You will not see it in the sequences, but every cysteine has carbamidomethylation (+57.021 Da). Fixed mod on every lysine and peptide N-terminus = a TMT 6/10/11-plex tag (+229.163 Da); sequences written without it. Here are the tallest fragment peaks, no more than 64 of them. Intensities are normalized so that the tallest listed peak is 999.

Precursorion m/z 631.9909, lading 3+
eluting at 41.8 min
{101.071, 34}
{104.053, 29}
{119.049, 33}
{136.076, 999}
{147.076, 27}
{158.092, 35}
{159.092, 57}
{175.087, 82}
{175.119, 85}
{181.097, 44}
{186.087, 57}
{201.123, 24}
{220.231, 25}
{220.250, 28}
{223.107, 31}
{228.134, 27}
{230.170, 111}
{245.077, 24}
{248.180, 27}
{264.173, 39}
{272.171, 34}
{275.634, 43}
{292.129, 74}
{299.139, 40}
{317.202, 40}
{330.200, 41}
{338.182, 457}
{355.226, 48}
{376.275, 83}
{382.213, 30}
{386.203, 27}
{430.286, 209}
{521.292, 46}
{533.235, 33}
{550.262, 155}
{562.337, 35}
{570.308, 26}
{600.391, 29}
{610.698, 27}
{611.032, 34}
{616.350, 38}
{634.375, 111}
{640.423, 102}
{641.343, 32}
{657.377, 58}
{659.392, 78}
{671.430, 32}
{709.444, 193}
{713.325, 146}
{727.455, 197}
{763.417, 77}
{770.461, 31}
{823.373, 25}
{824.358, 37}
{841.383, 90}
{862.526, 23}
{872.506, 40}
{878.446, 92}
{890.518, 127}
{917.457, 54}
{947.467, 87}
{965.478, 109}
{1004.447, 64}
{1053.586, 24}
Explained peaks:
- 175.12: y1 +R
- 338.18: y2 +Y
- 550.26: y4 +PD
- 275.63: y4^2+
- 713.33: y5 +Y
- 841.38: y6 +Q
- 1004.45: y7 +Y
- 317.20: b1 +S
- 430.29: b2 +L
- 640.42: b4 +PL
- 727.46: b5 +S
- 890.52: b6 +Y
- 1053.59: b7 +Y
- 158.09: y1-NH3
- 533.24: y4-NH3
- 823.37: y6-H2O
- 824.36: y6-NH3
- 709.44: b5-H2O
- 872.51: b6-H2O
- 862.53: a6
- 201.12: internal LS
- 292.13: internal YQ
- 101.07: imm. Q
- 136.08: imm. Y
- 230.17: cleaved tag
Ranked matches:
1) SLPLSYYQYPDYR, confident, 99%
Theoretical neutral mass: 1892.9512 Da
Error: -0.1 ppm
Bond coverage: 10 of 12
Residues the ladder does not order: P3-L4, P10-D11

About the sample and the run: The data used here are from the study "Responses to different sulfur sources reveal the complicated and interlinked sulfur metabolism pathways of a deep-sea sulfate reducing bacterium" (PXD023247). Sample source (organism): Oceanidesulfovibrio marinus. The sample: run type: fraction series; strain: CS1; material: cells. Cleavage enzyme: trypsin. Precursors were fragmented using HCD; instrument: Q Exactive Plus.